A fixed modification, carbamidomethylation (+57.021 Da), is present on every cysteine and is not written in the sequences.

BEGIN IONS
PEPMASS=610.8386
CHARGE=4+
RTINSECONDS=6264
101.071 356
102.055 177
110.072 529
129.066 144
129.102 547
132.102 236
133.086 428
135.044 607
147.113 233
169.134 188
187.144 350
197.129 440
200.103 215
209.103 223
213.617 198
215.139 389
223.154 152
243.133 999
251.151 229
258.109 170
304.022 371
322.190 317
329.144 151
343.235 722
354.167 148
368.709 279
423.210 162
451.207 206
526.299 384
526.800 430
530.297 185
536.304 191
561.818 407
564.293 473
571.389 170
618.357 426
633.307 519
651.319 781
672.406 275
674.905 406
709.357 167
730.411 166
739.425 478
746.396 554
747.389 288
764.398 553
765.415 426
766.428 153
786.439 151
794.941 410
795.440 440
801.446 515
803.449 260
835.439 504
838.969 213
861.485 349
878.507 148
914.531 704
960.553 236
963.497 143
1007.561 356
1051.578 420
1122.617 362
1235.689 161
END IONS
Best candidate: GANAHLSIAQELLAHLESNKPVK 99%
Monoisotopic mass: 2439.3234 Da | Precursor error: +0.8 ppm | Share of listed intensity explained: 79% | Cleavages seen: 16 of 22 | Protein: Ribosome-binding ATPase YchF (ychF, A0AAI8QGP4) | Organism: Helicobacter cinaedi | Order not fixed by the main ion series: G1-A2, N3-H5, S18-K20, P21-V22
Identified fragments: int EL 243.133 | b7 651.319 | y3 343.235 | y8 914.531 | b8-H2O 746.396 | b8 764.398 | y1-H2O 129.102 | immonium H 110.072 | b7-H2O 633.307 | y7 801.446 | b9 835.439 | y13^2+ 739.425 | b6 564.293 | int PV 197.129 | y14-NH3^2+ isotope 795.440 | y9^2+ isotope 526.800 | y11^2+ 618.357 | b22^3+ 765.415 | y9 1051.578 | y14-NH3^2+ 794.941 | y10^2+ 561.818 | y12^2+ 674.905 | int EL-CO 215.139 | y9^2+ 526.299 | y10 1122.617 | a2 101.071 | int AHL 322.190 | b8-NH3 747.389 | y6 672.406 | y14^2+ 803.449 | y1 147.113 | int HL 251.151 | int AH 209.103 | int AQ 200.103 | y15^2+ 838.969 | b5 451.207 | int PV-CO 169.134 | immonium E 102.055 | int QE 258.109 | y13-H2O^2+ 730.411 | a5 423.210 | y11 1235.689 | int HL-CO 223.154 | int AQE 329.144 | b2 129.066 | b10 963.497

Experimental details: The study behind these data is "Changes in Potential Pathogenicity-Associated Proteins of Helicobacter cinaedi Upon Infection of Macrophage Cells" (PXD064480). Derived from Helicobacter cinaedi CCUG 18818 = ATCC BAA-847. Sample details: strain: ATCC BAA-847. The proteins had been digested by trypsin. Instrument for these spectra: Q Exactive HF.